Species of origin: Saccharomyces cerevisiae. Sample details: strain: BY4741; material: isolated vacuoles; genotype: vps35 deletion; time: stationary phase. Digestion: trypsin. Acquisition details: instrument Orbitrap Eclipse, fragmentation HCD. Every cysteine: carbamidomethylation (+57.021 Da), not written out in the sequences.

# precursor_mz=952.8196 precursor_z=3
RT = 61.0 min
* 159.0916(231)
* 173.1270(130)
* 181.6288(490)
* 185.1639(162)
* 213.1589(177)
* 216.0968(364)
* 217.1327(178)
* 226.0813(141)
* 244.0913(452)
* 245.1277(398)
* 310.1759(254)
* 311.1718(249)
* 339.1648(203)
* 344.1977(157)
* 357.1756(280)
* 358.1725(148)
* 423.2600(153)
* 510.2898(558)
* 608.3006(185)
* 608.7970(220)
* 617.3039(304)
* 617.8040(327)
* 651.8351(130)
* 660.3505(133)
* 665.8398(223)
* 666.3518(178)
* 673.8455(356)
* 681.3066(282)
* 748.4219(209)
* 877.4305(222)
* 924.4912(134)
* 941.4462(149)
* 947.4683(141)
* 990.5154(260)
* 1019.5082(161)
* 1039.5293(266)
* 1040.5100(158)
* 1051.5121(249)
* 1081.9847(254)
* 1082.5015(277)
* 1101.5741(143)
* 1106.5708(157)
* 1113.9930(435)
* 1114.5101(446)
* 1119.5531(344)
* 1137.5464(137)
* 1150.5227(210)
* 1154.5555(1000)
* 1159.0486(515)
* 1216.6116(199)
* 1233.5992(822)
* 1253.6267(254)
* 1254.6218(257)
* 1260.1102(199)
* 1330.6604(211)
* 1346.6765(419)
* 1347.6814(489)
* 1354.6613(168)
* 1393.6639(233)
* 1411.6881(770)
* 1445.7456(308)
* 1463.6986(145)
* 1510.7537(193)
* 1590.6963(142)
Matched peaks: {"310.1759": "y2 +YK", "423.2600": "y3 +I", "510.2898": "y4 +S", "924.4912": "y8", "1039.5293": "y9 +D", "1154.5555": "y10 +D", "1253.6267": "y11 +V", "1354.6613": "y12 +T", "1411.6881": "y13 +G", "1510.7537": "y14 +V", "216.0968": "b2 +NT", "358.1725": "b4 +AA", "681.3066": "b6 +WH", "877.4305": "b8 +PV", "990.5154": "b9 +I", "1119.5531": "b10 +E", "1233.5992": "b11 +N", "617.3039": "b11++", "1346.6765": "b12 +L", "673.8455": "b12++", "1445.7456": "b13 +V", "1137.5464": "y10-NH3", "1393.6639": "y13-H2O", "608.3006": "b11-H2O++", "608.7970": "b11-NH3++", "185.1639": "internal-VI-CO", "213.1589": "internal-VI", "226.0813": "internal-EN-H2O", "244.0913": "internal-EN", "339.1648": "internal-IEN-H2O", "357.1756": "internal-IEN", "159.0916": "immonium W", "617.8040": "b11++ M+1", "1254.6218": "y11 M+1", "1347.6814": "b12 M+1"}
Candidate peptides:
  NTAAWHPVIENLVGTVDDDSLVSIYK (very strong, 99%)
PTMs: none; Calculated mass: 2855.4341 Da; Precursor mass error: +1.0 ppm; Share of listed intensity explained: 62%; Source protein: Transcriptional modulator WTM1 (WTM1, Q12363); Species: Saccharomyces cerevisiae; Measured neutral mass: 2855.437 Da; Order not fixed by the main ion series: N1-T2, W5-H6, P7-V8, D19-V22, Y25-K26